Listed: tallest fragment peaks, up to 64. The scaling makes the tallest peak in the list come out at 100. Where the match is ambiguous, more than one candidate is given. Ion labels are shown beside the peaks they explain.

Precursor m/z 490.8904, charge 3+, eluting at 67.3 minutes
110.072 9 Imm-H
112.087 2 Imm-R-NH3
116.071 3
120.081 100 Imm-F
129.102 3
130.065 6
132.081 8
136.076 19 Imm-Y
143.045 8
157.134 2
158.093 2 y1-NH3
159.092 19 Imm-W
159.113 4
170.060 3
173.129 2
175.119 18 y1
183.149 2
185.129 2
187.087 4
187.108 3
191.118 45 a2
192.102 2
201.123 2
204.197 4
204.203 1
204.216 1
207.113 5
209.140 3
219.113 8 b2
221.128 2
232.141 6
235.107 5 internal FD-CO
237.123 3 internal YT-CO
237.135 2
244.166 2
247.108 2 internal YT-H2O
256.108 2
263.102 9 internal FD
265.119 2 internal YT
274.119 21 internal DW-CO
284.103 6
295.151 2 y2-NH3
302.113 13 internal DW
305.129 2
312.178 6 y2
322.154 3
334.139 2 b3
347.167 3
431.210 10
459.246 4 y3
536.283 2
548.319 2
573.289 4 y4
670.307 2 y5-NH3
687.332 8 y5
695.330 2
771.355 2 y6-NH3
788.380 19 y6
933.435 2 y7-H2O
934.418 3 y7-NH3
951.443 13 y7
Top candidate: AFDWYTNNFHR (confidence 99%)
Molecular formula: C69H87N19O18
Calculated monoisotopic mass: 1469.6476 Da
Precursor mass error: +1.2 ppm
Explained intensity: 76%
Bond coverage: 9 of 10
Measured neutral mass: 1469.649 Da

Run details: Proteolytic enzyme: trypsin. For these measurements the instrument was Q Exactive.